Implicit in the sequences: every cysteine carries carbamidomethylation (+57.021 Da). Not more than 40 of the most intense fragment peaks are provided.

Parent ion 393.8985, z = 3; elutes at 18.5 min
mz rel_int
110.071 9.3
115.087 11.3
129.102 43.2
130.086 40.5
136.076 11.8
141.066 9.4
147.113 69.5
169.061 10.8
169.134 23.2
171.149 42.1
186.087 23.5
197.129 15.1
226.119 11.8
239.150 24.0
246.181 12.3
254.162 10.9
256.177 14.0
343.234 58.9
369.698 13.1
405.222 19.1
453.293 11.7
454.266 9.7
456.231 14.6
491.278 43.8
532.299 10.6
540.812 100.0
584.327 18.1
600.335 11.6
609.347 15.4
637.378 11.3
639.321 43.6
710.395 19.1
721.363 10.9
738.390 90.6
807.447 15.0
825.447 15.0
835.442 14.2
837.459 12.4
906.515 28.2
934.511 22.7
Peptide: VVRPQGAEPVK [secure]
Mass error: -2.9 ppm
Organism: Homo sapiens
Assignments: y1-H2O = 129.102, y1-NH3 = 130.086, y1 = 147.113, int PV-CO = 169.134, a2 = 171.149, int QG = 186.087, int PV = 197.129, int PQ = 226.119, y2 = 246.181, int RP = 254.162, int VR = 256.177, y3 = 343.234, y4-H2O = 454.266, y9^2+ = 491.278, y10-NH3^2+ = 532.299, y10^2+ = 540.812, y6 = 600.335, b6 = 637.378, y8 = 825.447, b8 = 837.459, a9 = 906.515, b9 = 934.511

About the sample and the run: Taxonomy: Homo sapiens. Recorded for this sample: clinical group: histologically normal; time: adult; material: spinal cord; extract: basic reversed-phase peptide fractionation; method: basic reversed-phase fractionation, LTQ Orbitrap Elite; fraction: 20. Proteins were subjected to digestion with trypsin. Fragmentation technique: HCD.